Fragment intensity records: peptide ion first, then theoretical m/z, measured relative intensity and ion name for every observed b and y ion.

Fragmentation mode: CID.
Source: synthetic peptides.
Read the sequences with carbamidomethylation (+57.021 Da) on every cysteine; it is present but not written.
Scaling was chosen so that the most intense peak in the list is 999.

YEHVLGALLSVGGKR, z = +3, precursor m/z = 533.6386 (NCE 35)
175.119 23 y1
180.621 1 y3(2+)
209.132 23 y4(2+)
258.666 53 y5(2+)
265.124 100 b4(2+)
293.113 97 b2
302.182 58 y6(2+)
303.214 40 y2
350.177 8 b6(2+)
358.724 75 y7(2+)
360.235 67 y3
385.695 10 b7(2+)
415.266 39 y8(2+)
417.257 372 y4
430.172 231 b3
442.237 43 b8(2+)
450.785 19 y9(2+)
479.296 271 y10(2+)
498.779 27 b9(2+)
516.325 184 y5
529.241 2 b4
542.295 15 b10(2+)
585.372 473 y12(2+)
591.830 25 b11(2+)
603.357 424 y6
620.340 7 b12(2+)
642.325 66 b5
653.901 999 y13(2+)
699.346 12 b6
712.898 15 b14(2+)
716.441 119 y7
718.423 90 y14(2+)
770.383 80 b7
829.525 15 y8
883.467 190 b8
900.562 5 y9
957.584 13 y10
996.551 43 b9
1070.668 26 y11
1083.583 25 b10
1182.652 3 b11
1296.695 1 b13

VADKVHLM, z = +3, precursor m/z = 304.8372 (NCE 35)
150.058 34 y1
171.113 32 b2
207.621 1 b4(2+)
250.138 4 y4(2+)
257.155 2 b5(2+)
263.142 18 y2
286.140 14 b3
314.186 21 y5(2+)
325.685 16 b6(2+)
371.699 121 y6(2+)
382.227 38 b7(2+)
400.201 8 y3
407.218 999 y7(2+)
414.235 2 b4
499.270 5 y4
513.303 1 b5
627.365 1 y5
650.362 1 b6

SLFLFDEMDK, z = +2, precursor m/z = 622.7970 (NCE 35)
201.123 157 b2
262.140 45 y2
319.129 1 y5(2+)
348.192 428 b3
393.180 54 y3
449.205 5 y7(2+)
461.276 263 b4
522.739 780 y8(2+)
579.281 62 y9(2+)
608.344 145 b5
637.250 320 y5
723.371 51 b6
784.318 999 y6
852.414 39 b7
897.402 588 y7
983.454 61 b8
1044.471 963 y8
1098.481 60 b9
1157.555 1 y9